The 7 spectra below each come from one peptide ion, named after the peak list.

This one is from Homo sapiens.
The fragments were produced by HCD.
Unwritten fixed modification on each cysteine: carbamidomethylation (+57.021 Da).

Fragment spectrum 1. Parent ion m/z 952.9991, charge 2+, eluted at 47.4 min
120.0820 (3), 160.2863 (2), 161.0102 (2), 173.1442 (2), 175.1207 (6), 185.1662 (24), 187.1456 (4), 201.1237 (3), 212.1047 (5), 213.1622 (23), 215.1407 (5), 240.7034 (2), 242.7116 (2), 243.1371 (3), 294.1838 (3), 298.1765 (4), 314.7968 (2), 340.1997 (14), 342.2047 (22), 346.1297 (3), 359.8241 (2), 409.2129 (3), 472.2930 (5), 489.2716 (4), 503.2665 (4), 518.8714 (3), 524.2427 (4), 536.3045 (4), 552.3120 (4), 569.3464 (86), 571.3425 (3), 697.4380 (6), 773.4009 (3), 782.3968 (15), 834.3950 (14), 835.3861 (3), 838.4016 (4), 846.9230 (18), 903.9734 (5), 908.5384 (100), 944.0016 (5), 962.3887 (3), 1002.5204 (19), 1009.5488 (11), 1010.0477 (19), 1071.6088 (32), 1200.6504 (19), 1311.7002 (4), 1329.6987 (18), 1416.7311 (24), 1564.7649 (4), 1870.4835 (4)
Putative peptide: VIEFSEEYPNKPPTVR
Est. probability: 99%
Modified residues: none
Precursor mass error: +8.2 ppm
Backbone bonds with an ion: 11 of 15
Source protein: Ubiquitin-conjugating enzyme E2 B (UBE2B, P63146)
Taxon: Homo sapiens
Order taken from the database: V1-I2, P9-N10, P13-V15
Matched peaks: [(120.08, "Imm-F"), (175.12, "y1"), (185.17, "a2"), (201.12, "int(TV)"), (212.10, "int(PN)"), (213.16, "b2"), (215.14, "int(IE-CO)"), (243.14, "int(IE)"), (298.18, "int(PTV)"), (340.20, "int(PNK)"), (342.20, "b3"), (346.13, "int(SEE)"), (472.29, "y4"), (489.27, "b4"), (503.27, "int(YPNK)"), (536.30, "y9^2"), (552.31, "y5-NH3"), (569.35, "y5"), (697.44, "y6"), (773.40, "y13-H2O^2"), (782.40, "y13^2"), (834.40, "b7"), (838.40, "y14-NH3^2"), (846.92, "y14^2"), (908.54, "y8"), (944.00, "precursor-H2O^2"), (1071.61, "y9"), (1200.65, "y10"), (1311.70, "y11-H2O"), (1329.70, "y11"), (1416.73, "y12")]

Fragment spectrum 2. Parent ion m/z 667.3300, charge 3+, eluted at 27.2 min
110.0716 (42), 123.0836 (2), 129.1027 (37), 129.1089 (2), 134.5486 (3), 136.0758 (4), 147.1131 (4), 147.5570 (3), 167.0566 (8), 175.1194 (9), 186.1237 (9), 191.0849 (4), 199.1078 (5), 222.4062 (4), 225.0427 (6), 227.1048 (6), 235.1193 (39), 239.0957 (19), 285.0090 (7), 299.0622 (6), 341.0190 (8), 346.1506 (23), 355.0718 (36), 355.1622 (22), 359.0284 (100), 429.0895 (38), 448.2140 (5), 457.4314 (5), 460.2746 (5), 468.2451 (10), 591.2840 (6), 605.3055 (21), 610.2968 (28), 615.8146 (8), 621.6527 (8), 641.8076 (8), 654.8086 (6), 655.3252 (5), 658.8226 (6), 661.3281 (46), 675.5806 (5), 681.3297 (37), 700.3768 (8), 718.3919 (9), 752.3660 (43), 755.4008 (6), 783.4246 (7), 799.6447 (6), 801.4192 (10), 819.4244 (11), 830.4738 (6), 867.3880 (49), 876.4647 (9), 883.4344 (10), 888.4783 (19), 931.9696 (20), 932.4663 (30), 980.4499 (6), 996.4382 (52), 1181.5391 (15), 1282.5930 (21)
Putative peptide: HPEQLITGKEDAASNYAR
Est. probability: 99%
Modified residues: none
Precursor mass error: -3.9 ppm
Backbone bonds with an ion: 12 of 17
Source protein: Tubulin alpha-3E chain (TUBA3E, Q6PEY2)
Taxon: Homo sapiens
Order taken from the database: E3-L5, S14-A17
Matched peaks: [(110.07, "Imm-H"), (136.08, "Imm-Y"), (175.12, "y1"), (186.12, "int(GK)"), (199.11, "int(PE-CO)"), (227.10, "int(PE)"), (235.12, "b2"), (346.15, "b3-H2O"), (355.16, "int(PEQ)"), (468.25, "int(PEQL)"), (591.28, "y11^2"), (605.31, "b5"), (610.30, "y5"), (615.81, "b11-H2O^2"), (641.81, "y12^2"), (661.33, "precursor-H2O^3"), (681.33, "y6"), (700.38, "b6-H2O"), (718.39, "b6"), (752.37, "y7"), (801.42, "b7-H2O"), (819.42, "b7"), (867.39, "y8"), (876.46, "b8"), (883.43, "y16^2"), (931.97, "y17^2"), (932.47, "y17^2 isotope"), (996.44, "y9"), (1181.54, "y11"), (1282.59, "y12")]

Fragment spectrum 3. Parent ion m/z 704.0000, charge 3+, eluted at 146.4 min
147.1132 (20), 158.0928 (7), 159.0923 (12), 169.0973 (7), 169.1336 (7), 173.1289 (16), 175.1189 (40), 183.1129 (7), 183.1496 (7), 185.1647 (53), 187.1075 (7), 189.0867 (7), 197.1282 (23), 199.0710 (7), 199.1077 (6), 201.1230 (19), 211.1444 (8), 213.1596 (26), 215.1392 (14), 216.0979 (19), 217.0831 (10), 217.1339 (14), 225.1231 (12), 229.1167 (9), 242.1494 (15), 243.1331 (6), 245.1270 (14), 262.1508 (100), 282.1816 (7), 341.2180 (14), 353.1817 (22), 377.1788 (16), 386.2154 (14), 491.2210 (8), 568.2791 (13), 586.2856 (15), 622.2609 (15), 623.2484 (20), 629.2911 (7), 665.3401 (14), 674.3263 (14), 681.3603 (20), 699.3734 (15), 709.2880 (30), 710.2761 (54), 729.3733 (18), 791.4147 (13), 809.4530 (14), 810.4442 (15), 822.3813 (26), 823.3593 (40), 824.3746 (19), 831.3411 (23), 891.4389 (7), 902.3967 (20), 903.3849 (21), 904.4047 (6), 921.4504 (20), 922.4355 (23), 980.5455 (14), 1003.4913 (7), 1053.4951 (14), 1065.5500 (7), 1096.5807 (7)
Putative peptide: ELQSQISDTSVVLSMDN(+0.98)SR
Est. probability: 90%
Modified residues: deamidation on N17
Precursor mass error: -5.4 ppm
Backbone bonds with an ion: 10 of 18
Order taken from the database: E1-L2, Q3-Q5, S7-V11, M15-D16
Matched peaks: [(158.09, "y1-NH3"), (169.10, "int(SV-H2O)"), (173.13, "int(IS-CO)"), (175.12, "y1"), (183.11, "int(IS-H2O)"), (185.16, "int(VL-CO)"), (187.11, "int(SV)"), (189.09, "int(TS)"), (199.07, "int(DT-H2O)"), (201.12, "int(IS)"), (213.16, "int(VL)"), (215.14, "a2"), (216.10, "int(QS)"), (217.08, "int(DT)"), (225.12, "b2-H2O"), (242.15, "int(LQ)"), (243.13, "b2"), (245.13, "y2-NH3"), (262.15, "y2"), (353.18, "b3-H2O"), (377.18, "y3"), (568.28, "b5-H2O"), (586.29, "b5"), (623.25, "y5"), (681.36, "b6-H2O"), (699.37, "b6"), (710.28, "y6"), (823.36, "y7"), (904.40, "y8-H2O"), (922.44, "y8"), (1003.49, "y9-H2O")]

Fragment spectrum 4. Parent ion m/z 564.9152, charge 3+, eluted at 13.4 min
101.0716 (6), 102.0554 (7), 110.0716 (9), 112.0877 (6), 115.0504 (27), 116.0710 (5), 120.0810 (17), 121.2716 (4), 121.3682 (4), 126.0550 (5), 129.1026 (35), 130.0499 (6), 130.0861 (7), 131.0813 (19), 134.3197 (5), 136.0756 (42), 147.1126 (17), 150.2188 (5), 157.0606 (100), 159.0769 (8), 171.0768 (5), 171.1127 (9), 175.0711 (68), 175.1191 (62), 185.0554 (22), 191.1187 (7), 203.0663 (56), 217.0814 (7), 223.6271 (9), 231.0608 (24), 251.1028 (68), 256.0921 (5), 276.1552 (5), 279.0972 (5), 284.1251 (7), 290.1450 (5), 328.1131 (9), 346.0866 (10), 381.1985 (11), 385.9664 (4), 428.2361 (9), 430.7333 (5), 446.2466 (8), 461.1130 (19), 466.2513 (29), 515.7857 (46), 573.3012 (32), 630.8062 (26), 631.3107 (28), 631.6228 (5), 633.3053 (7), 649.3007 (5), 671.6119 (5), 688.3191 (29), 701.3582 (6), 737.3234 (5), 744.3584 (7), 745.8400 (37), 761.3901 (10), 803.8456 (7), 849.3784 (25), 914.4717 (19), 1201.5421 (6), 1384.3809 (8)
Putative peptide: SDDDDDVAVTVDRDR
Est. probability: 99%
Modified residues: none
Precursor mass error: +0.2 ppm
Backbone bonds with an ion: 11 of 14
Source protein: Syntaxin-1A (STX1A, Q16623)
Taxon: Homo sapiens
Order taken from the database: S1-D2, T10-D12
Matched peaks: [(112.09, "Imm-R-NH3"), (171.11, "int(VA)"), (175.07, "a2"), (175.12, "y1"), (185.06, "b2-H2O"), (203.07, "b2"), (223.63, "y3^2"), (231.06, "int(DD)"), (290.15, "y2"), (346.09, "int(DDD)"), (381.20, "y6^2"), (428.24, "y3-H2O"), (430.73, "y7^2"), (446.25, "y3"), (461.11, "int(DDDD)"), (466.25, "y8^2"), (515.79, "y9^2"), (573.30, "y10^2"), (630.81, "y11^2"), (631.31, "y11^2 isotope"), (688.32, "y12^2"), (737.32, "y13-NH3^2"), (744.36, "y6-NH3"), (745.84, "y13^2"), (761.39, "y6"), (914.47, "y8-NH3")]

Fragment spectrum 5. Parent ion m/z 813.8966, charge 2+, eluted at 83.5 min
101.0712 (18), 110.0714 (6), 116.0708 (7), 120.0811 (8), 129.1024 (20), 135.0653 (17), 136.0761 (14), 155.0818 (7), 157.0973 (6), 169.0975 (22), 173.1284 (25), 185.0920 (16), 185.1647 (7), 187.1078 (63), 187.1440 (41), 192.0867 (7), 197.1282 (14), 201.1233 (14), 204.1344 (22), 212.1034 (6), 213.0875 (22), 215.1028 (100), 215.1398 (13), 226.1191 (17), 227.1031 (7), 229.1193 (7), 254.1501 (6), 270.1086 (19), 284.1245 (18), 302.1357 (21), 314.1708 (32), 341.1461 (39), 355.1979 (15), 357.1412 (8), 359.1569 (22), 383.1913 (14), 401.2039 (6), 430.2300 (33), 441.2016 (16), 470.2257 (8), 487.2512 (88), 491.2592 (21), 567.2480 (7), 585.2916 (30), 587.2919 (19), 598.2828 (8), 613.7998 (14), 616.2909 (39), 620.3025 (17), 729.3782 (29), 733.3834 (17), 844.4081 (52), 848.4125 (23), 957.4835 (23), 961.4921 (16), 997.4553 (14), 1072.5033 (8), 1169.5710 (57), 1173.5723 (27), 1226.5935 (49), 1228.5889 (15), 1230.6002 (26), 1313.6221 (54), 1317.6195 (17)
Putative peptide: VDVSGPDIDIEGPEGK
Est. probability: 99%
Modified residues: none
Precursor mass error: +0.1 ppm
Backbone bonds with an ion: 11 of 15
Source protein: Neuroblast differentiation-associated protein AHNAK (AHNAK, Q09666)
Taxon: Homo sapiens
Order taken from the database: V1-D2, P6-D7, P13-E14, G15-K16
Matched peaks: [(129.10, "y1-H2O"), (155.08, "int(GP)"), (185.09, "int(PD-CO)"), (187.11, "a2"), (201.12, "int(DI-CO)"), (204.13, "y2"), (213.09, "int(PD)"), (215.10, "b2"), (227.10, "int(PE)"), (229.12, "int(DI)"), (270.11, "int(GPD)"), (284.12, "int(EGP)"), (302.14, "int(DVS)"), (314.17, "b3"), (341.15, "int(GPEG)"), (357.14, "int(SGPD)"), (359.16, "int(DVSG)"), (383.19, "b4-H2O"), (401.20, "b4"), (430.23, "y4"), (441.20, "int(PDID)"), (470.23, "y5-NH3"), (487.25, "y5"), (585.29, "y11^2"), (598.28, "y6-H2O"), (613.80, "y12^2"), (616.29, "y6"), (729.38, "y7"), (844.41, "y8"), (957.48, "y9"), (1169.57, "y11"), (1226.59, "y12"), (1313.62, "y13")]

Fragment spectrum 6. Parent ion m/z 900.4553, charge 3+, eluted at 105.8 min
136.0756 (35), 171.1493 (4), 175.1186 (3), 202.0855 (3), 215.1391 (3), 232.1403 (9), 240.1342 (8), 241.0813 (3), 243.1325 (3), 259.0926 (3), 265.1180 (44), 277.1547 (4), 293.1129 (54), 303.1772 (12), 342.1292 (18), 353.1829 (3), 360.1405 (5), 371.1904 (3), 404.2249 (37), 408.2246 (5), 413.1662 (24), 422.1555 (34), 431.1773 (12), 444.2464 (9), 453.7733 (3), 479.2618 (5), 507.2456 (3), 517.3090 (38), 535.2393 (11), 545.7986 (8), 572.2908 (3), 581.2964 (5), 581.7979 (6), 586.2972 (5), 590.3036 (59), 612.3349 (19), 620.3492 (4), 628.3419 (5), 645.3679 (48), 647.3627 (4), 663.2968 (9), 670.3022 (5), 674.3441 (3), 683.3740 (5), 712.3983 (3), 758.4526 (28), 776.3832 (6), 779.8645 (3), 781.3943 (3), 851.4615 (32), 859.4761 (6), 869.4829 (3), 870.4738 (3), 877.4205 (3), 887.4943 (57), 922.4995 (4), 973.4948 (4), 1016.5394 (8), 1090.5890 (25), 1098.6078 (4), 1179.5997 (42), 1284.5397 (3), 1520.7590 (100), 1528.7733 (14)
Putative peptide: RSKDEAEALYQTKYQ(+0.98)ELQITAGR
Est. probability: 90%
Modified residues: deamidation on Q15
Precursor mass error: -4.5 ppm
Backbone bonds with an ion: 10 of 22
Source protein: Keratin, type II cytoskeletal 1b (KRT77, Q7Z794)
Taxon: Homo sapiens
Order taken from the database: R1-K13
Matched peaks: [(136.08, "Imm-Y"), (175.12, "y1"), (215.14, "int(IT)"), (232.14, "y2"), (241.08, "int(Q(+0.98)E-H2O)"), (243.13, "int(EL)"), (259.09, "int(Q(+0.98)E)"), (265.12, "int(YQ(+0.98)-CO)"), (277.15, "int(LY)"), (293.11, "int(YQ(+0.98))"), (303.18, "y3"), (353.18, "int(ELQ-H2O)"), (371.19, "int(ELQ)"), (404.22, "y4"), (422.16, "int(YQ(+0.98)E)"), (444.25, "y8^2"), (517.31, "y5"), (535.24, "int(YQ(+0.98)EL)"), (581.30, "y10-H2O^2"), (581.80, "y10-H2O^2 isotope"), (590.30, "y10^2"), (628.34, "y6-NH3"), (645.37, "y6"), (758.45, "y7"), (869.48, "y8-H2O"), (870.47, "y8-NH3"), (887.49, "y8"), (1016.54, "y9"), (1179.60, "y10"), (1520.76, "b13")]

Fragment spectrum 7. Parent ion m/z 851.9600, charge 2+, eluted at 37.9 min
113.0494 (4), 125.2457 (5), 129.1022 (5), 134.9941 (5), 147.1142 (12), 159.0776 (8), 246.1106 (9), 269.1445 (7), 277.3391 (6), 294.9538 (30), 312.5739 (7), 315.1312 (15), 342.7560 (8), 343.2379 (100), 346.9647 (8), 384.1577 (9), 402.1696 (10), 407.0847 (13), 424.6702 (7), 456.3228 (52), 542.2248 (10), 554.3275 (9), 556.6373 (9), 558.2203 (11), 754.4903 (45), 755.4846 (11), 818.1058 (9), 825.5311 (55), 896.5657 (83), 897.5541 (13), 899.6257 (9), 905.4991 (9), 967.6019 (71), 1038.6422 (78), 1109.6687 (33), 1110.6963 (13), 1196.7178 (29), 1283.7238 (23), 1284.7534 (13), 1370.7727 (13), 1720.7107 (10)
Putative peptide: SASSSSSAAAAAGAAVLPVK
Est. probability: 99%
Modified residues: none
Precursor mass error: +9.2 ppm
Backbone bonds with an ion: 13 of 19
Source protein: Polycomb protein SUZ12 (SUZ12, Q15022)
Taxon: Homo sapiens
Order taken from the database: S1-A2, G13-V16, P18-V19
Matched peaks: [(129.10, "y1-H2O"), (147.11, "y1"), (159.08, "b2"), (246.11, "b3"), (315.13, "b4-H2O"), (343.24, "y3"), (402.17, "b5-H2O"), (456.32, "y4"), (754.49, "y8"), (825.53, "y9"), (896.57, "y10"), (967.60, "y11"), (1038.64, "y12"), (1109.67, "y13"), (1196.72, "y14"), (1370.77, "y16")]